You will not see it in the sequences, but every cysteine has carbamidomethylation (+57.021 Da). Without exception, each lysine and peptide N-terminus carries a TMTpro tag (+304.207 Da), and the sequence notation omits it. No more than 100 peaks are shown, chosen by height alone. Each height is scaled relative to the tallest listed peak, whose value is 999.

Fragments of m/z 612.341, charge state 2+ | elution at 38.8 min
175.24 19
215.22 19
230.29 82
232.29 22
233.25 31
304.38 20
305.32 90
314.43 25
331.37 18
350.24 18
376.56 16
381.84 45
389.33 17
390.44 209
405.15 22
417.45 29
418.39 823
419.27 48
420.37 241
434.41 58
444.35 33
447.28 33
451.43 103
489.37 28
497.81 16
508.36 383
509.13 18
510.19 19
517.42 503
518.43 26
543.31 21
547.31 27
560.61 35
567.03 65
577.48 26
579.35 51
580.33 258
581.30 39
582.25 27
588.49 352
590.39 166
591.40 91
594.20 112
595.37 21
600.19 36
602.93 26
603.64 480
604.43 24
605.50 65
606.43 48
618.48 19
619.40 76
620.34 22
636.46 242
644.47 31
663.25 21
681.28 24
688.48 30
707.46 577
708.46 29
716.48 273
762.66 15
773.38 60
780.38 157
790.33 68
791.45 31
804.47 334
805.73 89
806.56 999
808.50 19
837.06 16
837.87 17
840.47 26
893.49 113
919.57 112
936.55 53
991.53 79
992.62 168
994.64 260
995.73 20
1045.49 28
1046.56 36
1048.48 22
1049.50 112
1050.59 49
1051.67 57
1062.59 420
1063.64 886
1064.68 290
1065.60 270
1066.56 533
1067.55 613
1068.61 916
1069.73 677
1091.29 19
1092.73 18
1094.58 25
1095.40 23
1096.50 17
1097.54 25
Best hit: DCTVLVGR - 90%
PTMs: only the fixed ones | Molecular formula: C45[13C]7H91N13[15N]2O16S | Share of listed intensity explained: 15% | Bonds covered: 7 of 7 | Protein: Midasin (MDN1, Q9NU22) | Taxon: Homo sapiens | Residues the ladder does not order: none
Fragment assignments: y_2 (232.29), b_1 (420.37), y_4 (444.35), b_2 (580.33), b_2 iso1 (581.30), p-H2O++ (603.64), y_6 (644.47), b_3 (681.28), b_4 (780.38), y_7 (804.47), b_5 (893.49), b_6 (992.62), b_7 (1049.50), b_7 iso1 (1050.59)

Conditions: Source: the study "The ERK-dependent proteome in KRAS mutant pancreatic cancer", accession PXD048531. Taxon: Homo sapiens. The sample: material: cultured cells; health: pancreatic ductal adenocarcinoma (KRAS mutant); extract: total peptides (global proteome); multiplexed conditions: SCH772984 1 uM vs vehicle (DMSO), 1 h and 24 h; fraction: 16. Peptides were generated by digestion with trypsin. The instrument in this experiment was Orbitrap Fusion Lumos; ions were fragmented by CID. Fragment m/z values are accurate only to about 0.5.